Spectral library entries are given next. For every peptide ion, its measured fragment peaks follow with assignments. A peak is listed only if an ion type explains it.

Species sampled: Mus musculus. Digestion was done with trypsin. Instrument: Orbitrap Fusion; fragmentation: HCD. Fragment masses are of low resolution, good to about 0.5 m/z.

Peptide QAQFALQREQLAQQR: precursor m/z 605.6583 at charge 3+
172.0 / 0.11 a2+
175.1 / 0.09 y1+
182.1 / 0.10 b2-H2O+
200.0 / 0.11 b2+
310.1 / 0.06 b3-H2O+
311.1 / 0.30 b3-NH3+
328.2 / 0.08 b3+
458.2 / 0.13 b4-NH3+
569.9 / 0.10 y9-H2O++
578.8 / 0.25 y9++
599.8 / 1.00 precursor-H2O+++
635.4 / 0.41 y10++
670.9 / 0.63 y11++
744.5 / 0.81 y12++
808.3 / 0.31 y13++
844.1 / 0.19 y14++
Reliability: confident

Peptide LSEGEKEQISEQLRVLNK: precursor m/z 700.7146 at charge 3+
129.1 / 0.88 y1-H2O+
147.0 / 0.58 y1+
173.1 / 0.52 a2+
201.1 / 0.48 b2+
261.2 / 0.30 y2+
302.1 / 0.11 a3+
312.2 / 0.27 b3-H2O+
542.3 / 0.19 b10-H2O++
543.9 / 0.26 y9++
629.5 / 0.41 y5+
634.1 / 0.39 y16+++
694.8 / 0.65 precursor-H2O+++
793.2 / 0.39 y13++
814.4 / 0.65 b14++
864.1 / 0.31 b15++
886.2 / 0.79 y15++
950.3 / 0.39 y16++
978.0 / 0.32 b17++
994.1 / 1.00 y17++
999.3 / 0.38 y8+
1086.6 / 0.22 y9+
Reliability: confident

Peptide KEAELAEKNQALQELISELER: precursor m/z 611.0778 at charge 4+
175.1 / 0.12 y1+
258.1 / 0.08 b2+
304.2 / 0.07 y2+
417.2 / 0.17 y3+
458.2 / 0.06 b4+
546.3 / 0.22 y4+
547.3 / 0.08 y4+ isotope
571.3 / 0.26 b5+ or b10++
633.2 / 1.00 y5+
634.2 / 0.24 y5+ isotope
642.3 / 0.16 b6+
663.4 / 0.22 b12++
727.5 / 0.25 b13++
746.3 / 0.67 y6+
747.4 / 0.21 y6+ isotope
792.0 / 0.37 b14++
848.7 / 0.16 b15++
859.4 / 0.17 y7+
988.4 / 0.16 y8+
989.4 / 0.10 y8+ isotope
1003.9 / 0.03 b18-H2O++
1116.4 / 0.03 y9+
1212.6 / 0.03 b11+
Reliability: confident

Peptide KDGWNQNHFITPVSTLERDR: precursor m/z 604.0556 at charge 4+
159.1 / 0.21 imm W
175.1 / 0.26 y1+
227.2 / 0.14 b2-NH3+
244.1 / 0.15 b2+
438.8 / 0.13 y7++
490.7 / 0.19 b8++
524.4 / 0.27 y13+++
564.3 / 0.24 b9++
587.4 / 0.44 y10++
599.9 / 1.00 precursor-H2O++++
643.9 / 0.75 y11++
671.4 / 0.24 b11++ or y5-NH3+
717.4 / 0.70 y12++
762.4 / 0.62 y19+++
842.9 / 0.19 y14++
964.2 / 0.14 y16++
Reliability: confident